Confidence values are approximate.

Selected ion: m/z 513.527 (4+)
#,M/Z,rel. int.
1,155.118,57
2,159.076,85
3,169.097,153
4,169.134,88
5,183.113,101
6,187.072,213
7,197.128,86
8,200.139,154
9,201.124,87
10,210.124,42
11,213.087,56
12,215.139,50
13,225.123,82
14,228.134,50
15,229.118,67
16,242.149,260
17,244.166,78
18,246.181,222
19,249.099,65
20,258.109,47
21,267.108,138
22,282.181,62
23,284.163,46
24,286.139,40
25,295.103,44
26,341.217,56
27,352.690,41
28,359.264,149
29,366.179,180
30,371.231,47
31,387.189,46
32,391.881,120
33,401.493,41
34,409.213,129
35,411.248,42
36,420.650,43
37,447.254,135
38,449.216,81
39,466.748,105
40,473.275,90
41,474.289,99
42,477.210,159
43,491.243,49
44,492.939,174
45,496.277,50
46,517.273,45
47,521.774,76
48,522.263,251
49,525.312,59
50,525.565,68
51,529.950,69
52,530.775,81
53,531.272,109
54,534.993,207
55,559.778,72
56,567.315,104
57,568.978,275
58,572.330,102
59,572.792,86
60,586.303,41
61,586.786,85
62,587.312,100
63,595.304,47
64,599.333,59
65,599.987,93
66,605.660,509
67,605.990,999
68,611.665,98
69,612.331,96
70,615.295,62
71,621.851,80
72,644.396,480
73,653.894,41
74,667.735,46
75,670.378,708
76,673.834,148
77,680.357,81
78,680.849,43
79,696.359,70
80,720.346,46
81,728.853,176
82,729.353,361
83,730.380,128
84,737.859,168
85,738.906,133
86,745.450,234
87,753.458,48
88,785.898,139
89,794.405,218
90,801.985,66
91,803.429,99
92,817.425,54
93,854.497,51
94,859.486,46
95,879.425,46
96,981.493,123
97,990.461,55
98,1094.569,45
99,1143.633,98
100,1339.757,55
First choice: IQVEHPVTEMVTNVDLVK (prob. 0.90)
Modified residues: none | Monoisotopic mass: 2050.0769 Da | Cleavages seen: 8 of 17 | Species: Aquifex aeolicus
Fragment annotation: b2-NH3 225.12; b2 242.15; y2 246.18; b3 341.22; b6²⁺ 352.69; y3 359.26; y4 474.29; b9²⁺ 517.27; y6-NH3 670.38; b12-H2O²⁺ 673.83; b7 803.43

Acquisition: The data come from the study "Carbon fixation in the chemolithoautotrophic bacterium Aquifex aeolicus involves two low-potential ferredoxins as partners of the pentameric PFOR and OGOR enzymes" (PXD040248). Taxonomy: Aquifex aeolicus. Sample details: strain: VF5; material: cells; medium: SME mineral medium with H2/CO2 and thiosulfate; time: late exponential phase; extract: soluble fraction. Proteins were proteolysed with trypsin. These are HCD spectra acquired on Q Exactive.